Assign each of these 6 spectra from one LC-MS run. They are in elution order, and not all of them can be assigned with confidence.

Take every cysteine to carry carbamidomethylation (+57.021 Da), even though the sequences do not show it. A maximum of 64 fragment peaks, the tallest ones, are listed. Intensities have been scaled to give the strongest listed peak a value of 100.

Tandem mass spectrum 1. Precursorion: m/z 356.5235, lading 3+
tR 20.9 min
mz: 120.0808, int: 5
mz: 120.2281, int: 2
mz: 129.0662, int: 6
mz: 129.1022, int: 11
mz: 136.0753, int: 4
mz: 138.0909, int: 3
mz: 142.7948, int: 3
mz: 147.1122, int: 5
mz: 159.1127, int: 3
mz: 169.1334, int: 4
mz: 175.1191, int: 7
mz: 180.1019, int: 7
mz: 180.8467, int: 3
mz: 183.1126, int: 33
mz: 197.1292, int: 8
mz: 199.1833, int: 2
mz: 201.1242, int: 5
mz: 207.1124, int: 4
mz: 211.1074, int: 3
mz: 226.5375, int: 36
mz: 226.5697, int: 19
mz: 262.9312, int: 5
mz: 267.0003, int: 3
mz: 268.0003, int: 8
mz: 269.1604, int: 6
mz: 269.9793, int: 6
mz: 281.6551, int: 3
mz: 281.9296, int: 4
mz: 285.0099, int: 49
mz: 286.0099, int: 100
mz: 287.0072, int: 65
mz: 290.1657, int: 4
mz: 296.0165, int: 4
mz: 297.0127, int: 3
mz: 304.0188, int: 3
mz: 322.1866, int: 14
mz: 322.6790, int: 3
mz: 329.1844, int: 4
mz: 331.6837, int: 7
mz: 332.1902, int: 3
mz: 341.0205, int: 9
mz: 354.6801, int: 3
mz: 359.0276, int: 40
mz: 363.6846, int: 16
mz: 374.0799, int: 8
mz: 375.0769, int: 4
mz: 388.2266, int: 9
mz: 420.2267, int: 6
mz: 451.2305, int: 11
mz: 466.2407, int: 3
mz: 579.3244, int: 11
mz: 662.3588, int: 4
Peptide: EVLM[Oxidation]KEFR
Posterior probability: 90%
Other possibilities: nothing close
Modified residues: oxidation on M4
Precursor error: +0.5 ppm
Explained intensity: 18%
Ions assigned:
mz: 120.0808, int: 5 "immonium F"
mz: 120.2281, int: 2 "unassigned"
mz: 129.0662, int: 6 "unassigned"
mz: 129.1022, int: 11 "unassigned"
mz: 136.0753, int: 4 "unassigned"
mz: 138.0909, int: 3 "unassigned"
mz: 142.7948, int: 3 "unassigned"
mz: 147.1122, int: 5 "unassigned"
mz: 159.1127, int: 3 "unassigned"
mz: 169.1334, int: 4 "unassigned"
mz: 175.1191, int: 7 "y1"
mz: 180.1019, int: 7 "unassigned"
mz: 180.8467, int: 3 "unassigned"
mz: 183.1126, int: 33 "unassigned"
mz: 197.1292, int: 8 "unassigned"
mz: 199.1833, int: 2 "unassigned"
mz: 201.1242, int: 5 "a2"
mz: 207.1124, int: 4 "unassigned"
mz: 211.1074, int: 3 "b2-H2O"
mz: 226.5375, int: 36 "unassigned"
mz: 226.5697, int: 19 "unassigned"
mz: 262.9312, int: 5 "unassigned"
mz: 267.0003, int: 3 "unassigned"
mz: 268.0003, int: 8 "unassigned"
mz: 269.1604, int: 6 "unassigned"
mz: 269.9793, int: 6 "unassigned"
mz: 281.6551, int: 3 "y4-NH3(2+)"
mz: 281.9296, int: 4 "unassigned"
mz: 285.0099, int: 49 "unassigned"
mz: 286.0099, int: 100 "unassigned"
mz: 287.0072, int: 65 "unassigned"
mz: 290.1657, int: 4 "y4(2+)"
mz: 296.0165, int: 4 "unassigned"
mz: 297.0127, int: 3 "unassigned"
mz: 304.0188, int: 3 "unassigned"
mz: 322.1866, int: 14 "y2"
mz: 322.6790, int: 3 "unassigned"
mz: 329.1844, int: 4 "unassigned"
mz: 331.6837, int: 7 "y5-CH4SO(2+)"
mz: 332.1902, int: 3 "unassigned"
mz: 341.0205, int: 9 "unassigned"
mz: 354.6801, int: 3 "y5-H2O(2+)"
mz: 359.0276, int: 40 "unassigned"
mz: 363.6846, int: 16 "y5(2+)"
mz: 374.0799, int: 8 "unassigned"
mz: 375.0769, int: 4 "unassigned"
mz: 388.2266, int: 9 "y6-CH4SO(2+)"
mz: 420.2267, int: 6 "y6(2+)"
mz: 451.2305, int: 11 "y3"
mz: 466.2407, int: 3 "unassigned"
mz: 579.3244, int: 11 "y4"
mz: 662.3588, int: 4 "y5-CH4SO"

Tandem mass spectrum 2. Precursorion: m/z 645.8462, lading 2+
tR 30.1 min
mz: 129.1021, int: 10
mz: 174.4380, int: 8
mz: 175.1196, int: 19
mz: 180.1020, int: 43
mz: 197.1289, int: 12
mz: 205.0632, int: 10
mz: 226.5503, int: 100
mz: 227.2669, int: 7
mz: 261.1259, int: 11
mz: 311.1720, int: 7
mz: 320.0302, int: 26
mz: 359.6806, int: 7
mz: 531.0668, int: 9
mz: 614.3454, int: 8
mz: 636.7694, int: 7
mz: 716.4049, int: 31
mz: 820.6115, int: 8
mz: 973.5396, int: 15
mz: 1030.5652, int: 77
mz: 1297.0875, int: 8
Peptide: IM[Oxidation]GGSLAGSQVVR
Posterior probability: 90%
Other possibilities: nothing close
Modified residues: oxidation on M2
Precursor error: +1.3 ppm
Explained intensity: 41%
Source protein: CCT-theta (FOMPIDRAFT_1143744, S8FW55)
Ions assigned:
mz: 129.1021, int: 10 "unassigned"
mz: 174.4380, int: 8 "unassigned"
mz: 175.1196, int: 19 "y1"
mz: 180.1020, int: 43 "unassigned"
mz: 197.1289, int: 12 "b2-CH4SO"
mz: 205.0632, int: 10 "unassigned"
mz: 226.5503, int: 100 "unassigned"
mz: 227.2669, int: 7 "unassigned"
mz: 261.1259, int: 11 "b2"
mz: 311.1720, int: 7 "b4-CH4SO"
mz: 320.0302, int: 26 "unassigned"
mz: 359.6806, int: 7 "unassigned"
mz: 531.0668, int: 9 "unassigned"
mz: 614.3454, int: 8 "unassigned"
mz: 636.7694, int: 7 "unassigned"
mz: 716.4049, int: 31 "y7"
mz: 820.6115, int: 8 "unassigned"
mz: 973.5396, int: 15 "y10"
mz: 1030.5652, int: 77 "y11"
mz: 1297.0875, int: 8 "unassigned"

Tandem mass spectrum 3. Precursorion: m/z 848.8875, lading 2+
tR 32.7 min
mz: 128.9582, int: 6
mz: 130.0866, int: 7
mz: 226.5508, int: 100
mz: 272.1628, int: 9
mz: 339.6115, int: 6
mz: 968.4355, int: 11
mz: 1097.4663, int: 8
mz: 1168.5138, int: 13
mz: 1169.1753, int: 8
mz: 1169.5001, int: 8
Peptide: SAIEQAEYDGNSADVK
Posterior probability: 90%
Other possibilities: nothing close
Modified residues: none
Precursor error: +1.0 ppm
Explained intensity: 28%
Source protein: J domain-containing protein (FOMPIDRAFT_1026237, S8DSZ0)
Ions assigned:
mz: 128.9582, int: 6 "unassigned"
mz: 130.0866, int: 7 "y1-NH3"
mz: 226.5508, int: 100 "unassigned"
mz: 272.1628, int: 9 "b3"
mz: 339.6115, int: 6 "unassigned"
mz: 968.4355, int: 11 "y9"
mz: 1097.4663, int: 8 "y10"
mz: 1168.5138, int: 13 "y11"
mz: 1169.1753, int: 8 "unassigned"
mz: 1169.5001, int: 8 "unassigned"

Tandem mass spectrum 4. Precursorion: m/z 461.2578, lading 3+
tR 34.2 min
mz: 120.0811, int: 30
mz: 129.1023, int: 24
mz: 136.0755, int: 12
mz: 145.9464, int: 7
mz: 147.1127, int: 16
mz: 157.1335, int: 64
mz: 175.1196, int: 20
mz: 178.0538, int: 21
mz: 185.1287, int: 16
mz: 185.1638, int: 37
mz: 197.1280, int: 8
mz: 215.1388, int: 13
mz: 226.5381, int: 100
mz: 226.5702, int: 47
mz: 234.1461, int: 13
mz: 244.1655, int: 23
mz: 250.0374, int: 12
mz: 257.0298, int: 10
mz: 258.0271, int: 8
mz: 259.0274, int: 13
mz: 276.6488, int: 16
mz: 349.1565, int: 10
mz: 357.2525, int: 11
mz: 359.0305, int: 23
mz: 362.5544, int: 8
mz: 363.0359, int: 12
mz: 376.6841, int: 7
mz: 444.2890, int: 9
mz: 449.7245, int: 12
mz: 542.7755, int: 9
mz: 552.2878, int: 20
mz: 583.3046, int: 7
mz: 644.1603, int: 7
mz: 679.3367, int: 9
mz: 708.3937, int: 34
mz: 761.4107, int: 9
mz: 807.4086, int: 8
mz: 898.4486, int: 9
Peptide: AILSVHQNQFPK
Posterior probability: 90%
Other possibilities: nothing close
Modified residues: none
Precursor error: +0.1 ppm
Explained intensity: 28%
Ions assigned:
mz: 120.0811, int: 30 "immonium F"
mz: 129.1023, int: 24 "y1-H2O"
mz: 136.0755, int: 12 "unassigned"
mz: 145.9464, int: 7 "unassigned"
mz: 147.1127, int: 16 "y1"
mz: 157.1335, int: 64 "a2"
mz: 175.1196, int: 20 "unassigned"
mz: 178.0538, int: 21 "unassigned"
mz: 185.1287, int: 16 "b2"
mz: 185.1638, int: 37 "unassigned"
mz: 197.1280, int: 8 "unassigned"
mz: 215.1388, int: 13 "unassigned"
mz: 226.5381, int: 100 "unassigned"
mz: 226.5702, int: 47 "unassigned"
mz: 234.1461, int: 13 "unassigned"
mz: 244.1655, int: 23 "y2"
mz: 250.0374, int: 12 "unassigned"
mz: 257.0298, int: 10 "unassigned"
mz: 258.0271, int: 8 "unassigned"
mz: 259.0274, int: 13 "unassigned"
mz: 276.6488, int: 16 "unassigned"
mz: 349.1565, int: 10 "unassigned"
mz: 357.2525, int: 11 "unassigned"
mz: 359.0305, int: 23 "unassigned"
mz: 362.5544, int: 8 "unassigned"
mz: 363.0359, int: 12 "unassigned"
mz: 376.6841, int: 7 "unassigned"
mz: 444.2890, int: 9 "unassigned"
mz: 449.7245, int: 12 "y7(2+)"
mz: 542.7755, int: 9 "y9(2+)"
mz: 552.2878, int: 20 "unassigned"
mz: 583.3046, int: 7 "unassigned"
mz: 644.1603, int: 7 "unassigned"
mz: 679.3367, int: 9 "unassigned"
mz: 708.3937, int: 34 "unassigned"
mz: 761.4107, int: 9 "unassigned"
mz: 807.4086, int: 8 "unassigned"
mz: 898.4486, int: 9 "y7"

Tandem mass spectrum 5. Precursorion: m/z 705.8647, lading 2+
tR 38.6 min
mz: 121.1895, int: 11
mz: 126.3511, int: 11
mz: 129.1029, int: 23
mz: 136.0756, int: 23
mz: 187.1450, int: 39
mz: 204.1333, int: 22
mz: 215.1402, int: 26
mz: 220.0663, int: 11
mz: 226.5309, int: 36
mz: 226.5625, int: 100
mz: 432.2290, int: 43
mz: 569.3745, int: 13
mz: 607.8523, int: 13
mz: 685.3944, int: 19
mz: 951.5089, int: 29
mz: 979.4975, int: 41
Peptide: RTGFPVYSAPMGK
Posterior probability: 60%
Other possibilities: nothing close
Ions assigned:
mz: 121.1895, int: 11 "unassigned"
mz: 126.3511, int: 11 "unassigned"
mz: 129.1029, int: 23 "y1-H2O"
mz: 136.0756, int: 23 "immonium Y"
mz: 187.1450, int: 39 "unassigned"
mz: 204.1333, int: 22 "y2"
mz: 215.1402, int: 26 "unassigned"
mz: 220.0663, int: 11 "unassigned"
mz: 226.5309, int: 36 "unassigned"
mz: 226.5625, int: 100 "unassigned"
mz: 432.2290, int: 43 "y4"
mz: 569.3745, int: 13 "unassigned"
mz: 607.8523, int: 13 "unassigned"
mz: 685.3944, int: 19 "unassigned"
mz: 951.5089, int: 29 "a9"
mz: 979.4975, int: 41 "b9"

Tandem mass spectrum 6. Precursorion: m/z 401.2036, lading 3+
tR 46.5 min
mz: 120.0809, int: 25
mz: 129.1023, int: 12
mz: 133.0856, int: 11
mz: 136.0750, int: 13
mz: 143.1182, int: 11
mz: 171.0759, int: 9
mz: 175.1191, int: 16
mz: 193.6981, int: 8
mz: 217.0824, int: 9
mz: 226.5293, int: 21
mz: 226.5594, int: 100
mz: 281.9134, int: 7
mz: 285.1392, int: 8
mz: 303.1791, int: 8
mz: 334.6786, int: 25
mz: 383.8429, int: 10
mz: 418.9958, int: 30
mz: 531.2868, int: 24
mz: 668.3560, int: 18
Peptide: TDGLFHLDGAR
Posterior probability: 99%
Other possibilities: nothing close
Modified residues: none
Precursor error: +0.2 ppm
Explained intensity: 34%
Source protein: Carbohydrate kinase PfkB domain-containing protein (FOMPIDRAFT_1040193, S8FRJ3)
Ions assigned:
mz: 120.0809, int: 25 "immonium F"
mz: 129.1023, int: 12 "unassigned"
mz: 133.0856, int: 11 "unassigned"
mz: 136.0750, int: 13 "unassigned"
mz: 143.1182, int: 11 "unassigned"
mz: 171.0759, int: 9 "unassigned"
mz: 175.1191, int: 16 "y1"
mz: 193.6981, int: 8 "unassigned"
mz: 217.0824, int: 9 "b2"
mz: 226.5293, int: 21 "unassigned"
mz: 226.5594, int: 100 "unassigned"
mz: 281.9134, int: 7 "unassigned"
mz: 285.1392, int: 8 "unassigned"
mz: 303.1791, int: 8 "y3"
mz: 334.6786, int: 25 "y6(2+)"
mz: 383.8429, int: 10 "unassigned"
mz: 418.9958, int: 30 "unassigned"
mz: 531.2868, int: 24 "y5"
mz: 668.3560, int: 18 "y6"

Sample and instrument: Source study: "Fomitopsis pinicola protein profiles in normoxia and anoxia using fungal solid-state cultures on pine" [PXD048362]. Sample species: Fomitopsis pinicola. Proteolytic enzyme: trypsin. MS/MS acquired on Orbitrap Exploris 480.